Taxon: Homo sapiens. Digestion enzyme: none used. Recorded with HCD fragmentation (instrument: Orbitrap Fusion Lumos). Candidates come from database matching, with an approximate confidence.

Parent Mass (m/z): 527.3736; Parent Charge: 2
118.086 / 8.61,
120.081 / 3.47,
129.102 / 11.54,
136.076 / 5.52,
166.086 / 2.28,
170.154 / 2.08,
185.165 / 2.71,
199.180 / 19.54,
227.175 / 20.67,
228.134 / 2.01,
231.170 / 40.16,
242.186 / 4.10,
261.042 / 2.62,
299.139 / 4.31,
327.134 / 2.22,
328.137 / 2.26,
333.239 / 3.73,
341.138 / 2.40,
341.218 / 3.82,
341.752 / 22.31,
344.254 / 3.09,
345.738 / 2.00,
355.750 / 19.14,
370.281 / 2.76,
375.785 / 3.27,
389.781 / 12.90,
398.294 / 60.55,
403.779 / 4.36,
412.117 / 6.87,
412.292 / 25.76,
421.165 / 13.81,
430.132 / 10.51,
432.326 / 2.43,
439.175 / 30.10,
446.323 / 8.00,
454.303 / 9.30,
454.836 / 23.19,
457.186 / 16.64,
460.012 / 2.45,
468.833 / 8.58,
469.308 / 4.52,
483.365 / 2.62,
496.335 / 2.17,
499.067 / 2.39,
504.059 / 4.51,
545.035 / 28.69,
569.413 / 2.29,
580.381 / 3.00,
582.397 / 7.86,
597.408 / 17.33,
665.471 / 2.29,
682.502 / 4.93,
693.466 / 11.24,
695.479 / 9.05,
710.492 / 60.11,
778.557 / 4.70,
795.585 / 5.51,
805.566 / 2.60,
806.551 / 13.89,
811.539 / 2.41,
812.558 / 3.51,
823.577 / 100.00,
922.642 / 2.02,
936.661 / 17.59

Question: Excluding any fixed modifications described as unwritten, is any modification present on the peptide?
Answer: No, nothing to report.

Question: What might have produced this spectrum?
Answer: KLKNLILLV (98%)

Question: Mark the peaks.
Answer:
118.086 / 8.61 y1,
120.081 / 3.47 unassigned,
129.102 / 11.54 unassigned,
136.076 / 5.52 unassigned,
166.086 / 2.28 unassigned,
170.154 / 2.08 unassigned,
185.165 / 2.71 unassigned,
199.180 / 19.54 internal LI-CO,
227.175 / 20.67 internal LI,
228.134 / 2.01 internal NL,
231.170 / 40.16 y2,
242.186 / 4.10 b2,
261.042 / 2.62 unassigned,
299.139 / 4.31 unassigned,
327.134 / 2.22 unassigned,
328.137 / 2.26 unassigned,
333.239 / 3.73 unassigned,
341.138 / 2.40 unassigned,
341.218 / 3.82 internal NLI,
341.752 / 22.31 unassigned,
344.254 / 3.09 y3,
345.738 / 2.00 unassigned,
355.750 / 19.14 b6^2,
370.281 / 2.76 b3,
375.785 / 3.27 unassigned,
389.781 / 12.90 unassigned,
398.294 / 60.55 unassigned,
403.779 / 4.36 b7-NH3^2,
412.117 / 6.87 unassigned,
412.292 / 25.76 b7^2,
421.165 / 13.81 unassigned,
430.132 / 10.51 unassigned,
432.326 / 2.43 unassigned,
439.175 / 30.10 unassigned,
446.323 / 8.00 unassigned,
454.303 / 9.30 internal NLIL,
454.836 / 23.19 unassigned,
457.186 / 16.64 unassigned,
460.012 / 2.45 unassigned,
468.833 / 8.58 b8^2,
469.308 / 4.52 unassigned,
483.365 / 2.62 unassigned,
496.335 / 2.17 unassigned,
499.067 / 2.39 unassigned,
504.059 / 4.51 unassigned,
545.035 / 28.69 unassigned,
569.413 / 2.29 a5,
580.381 / 3.00 b5-NH3,
582.397 / 7.86 unassigned,
597.408 / 17.33 b5,
665.471 / 2.29 unassigned,
682.502 / 4.93 a6,
693.466 / 11.24 b6-NH3,
695.479 / 9.05 unassigned,
710.492 / 60.11 b6,
778.557 / 4.70 unassigned,
795.585 / 5.51 a7,
805.566 / 2.60 b7-H2O,
806.551 / 13.89 b7-NH3,
811.539 / 2.41 unassigned,
812.558 / 3.51 y7,
823.577 / 100.00 b7,
922.642 / 2.02 unassigned,
936.661 / 17.59 b8

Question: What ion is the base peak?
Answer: What appears at m/z 823.577 is b7, namely the first 7 residues (KLKNLIL), charge 1+.

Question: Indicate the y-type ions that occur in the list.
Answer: y1, y2, y3 and y7.

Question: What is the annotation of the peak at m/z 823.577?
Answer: Ion: b7. m/z: 823.577. Corresponds to the first 7 residues (KLKNLIL), charge 1+.